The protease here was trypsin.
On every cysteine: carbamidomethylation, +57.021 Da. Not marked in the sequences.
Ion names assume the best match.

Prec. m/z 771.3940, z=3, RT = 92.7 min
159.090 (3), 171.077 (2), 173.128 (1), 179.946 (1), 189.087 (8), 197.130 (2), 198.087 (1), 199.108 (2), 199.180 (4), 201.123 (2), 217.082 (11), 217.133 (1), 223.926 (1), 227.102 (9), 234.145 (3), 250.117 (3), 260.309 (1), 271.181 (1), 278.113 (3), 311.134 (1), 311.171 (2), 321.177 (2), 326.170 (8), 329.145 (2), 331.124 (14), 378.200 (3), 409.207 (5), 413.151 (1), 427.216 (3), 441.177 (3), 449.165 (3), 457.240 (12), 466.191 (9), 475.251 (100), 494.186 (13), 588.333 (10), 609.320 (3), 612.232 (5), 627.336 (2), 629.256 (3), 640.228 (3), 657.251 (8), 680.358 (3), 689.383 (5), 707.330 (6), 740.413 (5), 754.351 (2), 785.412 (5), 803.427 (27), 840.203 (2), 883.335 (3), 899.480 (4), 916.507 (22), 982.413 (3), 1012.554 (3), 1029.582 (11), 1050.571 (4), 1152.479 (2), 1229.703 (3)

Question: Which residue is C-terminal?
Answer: Lysine, written K.

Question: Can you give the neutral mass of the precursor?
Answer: In daltons, 2311.160, from (m/z − 1.00728) × 3.

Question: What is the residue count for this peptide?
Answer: It contains 21 residues.

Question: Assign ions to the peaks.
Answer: 234.145 [y2 +SK]; 321.177 [y3 +S]; 378.200 [y4 +G]; 475.251 [y5 +P]; 588.333 [y6 +I]; 689.383 [y7 +T]; 803.427 [y8 +N]; 916.507 [y9 +L]; 1029.582 [y10 +L]; 1229.703 [y12 +SL]; 217.082 [b2 +SE]; 331.124 [b3 +N]; 494.186 [b4 +Y]; 657.251 [b5 +Y]; 883.335 [b7 +PE]; 982.413 [b8 +V]; 457.240 [y5-H2O]; 785.412 [y8-H2O]; 899.480 [y9-NH3]; 1012.554 [y10-NH3]; 640.228 [b5-NH3]; 1152.479 [b10-H2O]; 189.087 [a2]; 466.191 [a4]; 629.256 [a5]; 173.128 [internal VT-CO]; 199.108 [internal PE-CO]; 201.123 [internal VT]; 227.102 [internal PE]; 250.117 [internal NY-CO]; 278.113 [internal NY]; 326.170 [internal PEV]; 329.145 [internal PGSS]; 427.216 [internal PEVT]; 441.177 [internal NYY]; 627.336 [internal PEVTSL]

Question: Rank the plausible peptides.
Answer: SENYYPEVTSLLLNTIPGSSK, 0.99

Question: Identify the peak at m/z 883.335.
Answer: It is b7 at m/z 883.335: the first 7 residues (SENYYPE), charge 1+.

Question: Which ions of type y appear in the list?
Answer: y2, y3, y4, y5, y6, y7, y8, y9, y10 and y12.